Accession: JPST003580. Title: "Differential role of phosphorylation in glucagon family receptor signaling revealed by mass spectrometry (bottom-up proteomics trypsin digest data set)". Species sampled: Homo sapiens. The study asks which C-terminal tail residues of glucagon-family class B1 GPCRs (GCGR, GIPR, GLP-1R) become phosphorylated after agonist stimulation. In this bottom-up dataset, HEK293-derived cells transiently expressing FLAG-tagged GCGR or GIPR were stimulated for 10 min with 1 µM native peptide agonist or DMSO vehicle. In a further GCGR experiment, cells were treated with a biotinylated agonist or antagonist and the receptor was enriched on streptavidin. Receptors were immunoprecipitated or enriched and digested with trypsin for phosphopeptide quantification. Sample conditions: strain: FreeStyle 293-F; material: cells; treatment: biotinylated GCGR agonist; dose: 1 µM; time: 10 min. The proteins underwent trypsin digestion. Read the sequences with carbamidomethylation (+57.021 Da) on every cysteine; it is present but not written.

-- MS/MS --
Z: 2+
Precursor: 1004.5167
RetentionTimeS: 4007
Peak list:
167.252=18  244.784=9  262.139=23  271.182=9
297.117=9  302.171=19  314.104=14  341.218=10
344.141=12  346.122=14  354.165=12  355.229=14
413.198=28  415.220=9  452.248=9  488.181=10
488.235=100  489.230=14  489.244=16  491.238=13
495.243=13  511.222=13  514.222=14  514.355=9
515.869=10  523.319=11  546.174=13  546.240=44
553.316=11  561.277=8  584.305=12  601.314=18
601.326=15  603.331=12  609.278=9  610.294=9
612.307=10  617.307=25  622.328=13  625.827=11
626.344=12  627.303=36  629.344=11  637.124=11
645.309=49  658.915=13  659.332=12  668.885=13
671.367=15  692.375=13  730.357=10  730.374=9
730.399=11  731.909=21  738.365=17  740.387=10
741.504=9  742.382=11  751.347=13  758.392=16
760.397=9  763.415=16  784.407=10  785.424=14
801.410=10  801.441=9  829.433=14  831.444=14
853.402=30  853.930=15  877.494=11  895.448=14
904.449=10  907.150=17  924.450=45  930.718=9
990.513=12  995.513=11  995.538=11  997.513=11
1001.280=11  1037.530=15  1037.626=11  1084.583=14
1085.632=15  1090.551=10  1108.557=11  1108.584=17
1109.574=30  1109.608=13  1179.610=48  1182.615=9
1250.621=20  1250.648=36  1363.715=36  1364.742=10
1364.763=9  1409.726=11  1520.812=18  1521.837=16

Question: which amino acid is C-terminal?
Lysine, written K.

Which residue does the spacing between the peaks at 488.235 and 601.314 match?
Observed difference: 113.079. Matching residue: leucine or isoleucine (L/I). Residue mass: 113.084.

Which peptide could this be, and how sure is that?
SLTEDVLAAALADHLPEDK
Chance of being right: 0.99
Lower-ranked matches: n/a

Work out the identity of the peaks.
262.139	y2
488.235	y4
601.314	y5
738.365	y6
853.402	y7
924.450	y8
1037.530	y9
1108.557	y10
1179.610	y11
1250.648	y12
625.827	y12²⁺
1363.715	y13
731.909	y14²⁺
853.930	y16²⁺
904.449	y17²⁺
302.171	b3
546.240	b5
645.309	b6
758.392	b7
829.433	b8
1084.583	b11
1520.812	b15
1090.551	y10-H2O
617.307	y12-NH3²⁺
895.448	y17-H2O²⁺
413.198	b4-H2O
627.303	b6-H2O
740.387	b7-H2O
730.399	a7
995.513	parent-H2O²⁺
346.122	internal TED

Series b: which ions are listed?
b3, b5, b6, b7, b8, b11 and b15.

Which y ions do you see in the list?
y2, y4, y5, y6, y7, y8, y9, y10, y11, y12, y13, y14, y16 and y17.